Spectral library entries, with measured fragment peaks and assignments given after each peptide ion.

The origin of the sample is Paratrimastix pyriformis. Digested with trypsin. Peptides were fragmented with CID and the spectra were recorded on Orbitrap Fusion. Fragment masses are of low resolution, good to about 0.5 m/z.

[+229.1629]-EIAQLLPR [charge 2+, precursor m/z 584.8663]
1. [175.21:62] = y1
2. [212.20:45]
3. [230.22:236]
4. [255.25:252] = y2-NH3
5. [272.16:188] = y2
6. [331.32:127] = a1
7. [338.79:149]
8. [359.27:400] = b1
9. [368.13:59]
10. [376.31:260]
11. [377.39:77]
12. [385.20:81] = y3
13. [390.23:58]
14. [392.51:46]
15. [404.22:277]
16. [444.07:106]
17. [446.27:49]
18. [447.18:109]
19. [460.89:212]
20. [461.99:43]
21. [472.33:238] = b2
22. [473.54:103]
23. [477.40:66]
24. [490.35:480]
25. [491.53:64]
26. [498.32:127] = y4
27. [505.37:75]
28. [511.42:58]
29. [512.09:46]
30. [522.08:72]
31. [525.27:401] = b3-H2O
32. [526.35:52] = b3-H2O 13C
33. [529.71:45]
34. [530.33:50]
35. [539.36:54]
36. [543.45:254] = b3
37. [544.89:42]
38. [548.56:52]
39. [549.81:73]
40. [552.54:59]
41. [553.76:88]
42. [557.43:57]
43. [558.18:62]
44. [559.46:44]
45. [560.30:115]
46. [561.40:110]
47. [563.35:75]
48. [564.48:70]
49. [566.80:560]
50. [567.69:62]
51. [569.19:87]
52. [572.38:60]
53. [573.20:108]
54. [574.01:70]
55. [575.43:54]
56. [576.09:999] = precursor-H2O²⁺
57. [577.55:42]
58. [578.98:188]
59. [603.27:188]
60. [608.24:63]
61. [609.94:69]
62. [618.24:101]
63. [623.42:373]
64. [624.61:97]
65. [626.41:134] = y5
66. [632.26:55]
67. [640.07:57]
68. [643.18:57]
69. [645.63:97]
70. [647.61:58]
71. [649.90:46]
72. [659.52:44]
73. [671.37:497] = b4
74. [672.46:45] = b4 13C
75. [676.43:52]
76. [680.54:111] = y6-NH3
77. [681.62:45] = y6-NH3 13C
78. [689.87:220]
79. [697.40:413] = y6
80. [704.46:208]
81. [722.40:49]
82. [733.18:57]
83. [783.85:48]
84. [784.45:784] = b5
85. [785.40:46] = b5 13C
86. [792.45:49]
87. [793.44:106] = y7-NH3
88. [808.29:48]
89. [810.63:487] = y7
90. [833.39:115]
91. [869.58:50]
92. [897.63:879] = b6
93. [939.55:147]
94. [946.59:72]
95. [994.68:50] = b7
96. [1010.59:232]
97. [1011.64:221]
98. [1012.59:120]
99. [1013.65:509]
100. [1014.70:508]
Match probability: 99%

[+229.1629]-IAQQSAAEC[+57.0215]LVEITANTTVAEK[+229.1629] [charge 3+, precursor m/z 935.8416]
1. [343.34:34] = b1
2. [376.32:191] = y1
3. [377.37:21] = y1 13C
4. [487.30:34] = y2-H2O
5. [502.21:27]
6. [505.27:244] = y2
7. [506.33:74] = y2 13C
8. [514.86:30]
9. [549.43:22]
10. [558.38:31] = y3-H2O
11. [573.64:38]
12. [576.37:422] = y3
13. [577.34:113] = y3 13C
14. [578.38:22]
15. [594.88:41]
16. [605.65:56]
17. [606.35:81]
18. [635.37:57]
19. [651.60:128] = b10²⁺
20. [670.37:22] = b4
21. [675.43:129] = y4
22. [676.47:34] = y4 13C
23. [692.36:67]
24. [700.66:99]
25. [701.33:226] = b11²⁺
26. [702.19:36]
27. [765.66:307] = b12²⁺
28. [776.44:160] = y5
29. [777.54:106]
30. [788.21:23]
31. [805.46:94]
32. [807.93:23]
33. [818.85:21]
34. [821.76:122] = b13²⁺
35. [822.50:171]
36. [828.45:42] = b6
37. [850.80:23]
38. [859.36:39]
39. [860.55:22]
40. [863.79:177]
41. [872.36:154] = b14²⁺
42. [873.09:158]
43. [875.53:53]
44. [877.54:67] = y6
45. [878.59:36] = y6 13C
46. [891.31:25]
47. [899.41:639] = b7 or b15-H2O²⁺
48. [904.17:39]
49. [907.89:22]
50. [909.37:43]
51. [910.30:21]
52. [915.37:84]
53. [916.06:28]
54. [918.34:112]
55. [920.19:20]
56. [924.31:355]
57. [965.24:35]
58. [973.58:96] = y7-H2O
59. [974.83:170]
60. [991.61:147] = y7
61. [992.78:90] = y7 13C
62. [1006.84:78]
63. [1016.08:542]
64. [1027.67:20]
65. [1028.58:46] = b8
66. [1029.63:32] = b8 13C
67. [1031.08:21]
68. [1044.58:52] = y8-H2O
69. [1045.65:56]
70. [1046.67:24]
71. [1048.39:126]
72. [1049.15:40]
73. [1057.62:275]
74. [1062.57:74] = y8
75. [1063.57:48] = y8 13C
76. [1097.93:66]
77. [1098.72:39]
78. [1107.10:999]
79. [1109.00:29]
80. [1116.08:36]
81. [1142.75:107]
82. [1145.65:61] = y9-H2O
83. [1146.76:46] = y9-H2O 13C
84. [1147.74:21]
85. [1151.50:210] = b20²⁺
86. [1152.58:48]
87. [1163.73:88] = y9
88. [1164.80:66] = y9 13C
89. [1207.02:41]
90. [1215.75:25] = b21²⁺
91. [1216.35:47]
92. [1277.94:22]
93. [1301.84:53]
94. [1302.94:29]
95. [1400.94:73]
96. [1401.86:52]
97. [1529.92:32] = b12
98. [1530.81:22] = b12 13C
99. [1643.04:46]
100. [1643.98:59]
Match probability: 99%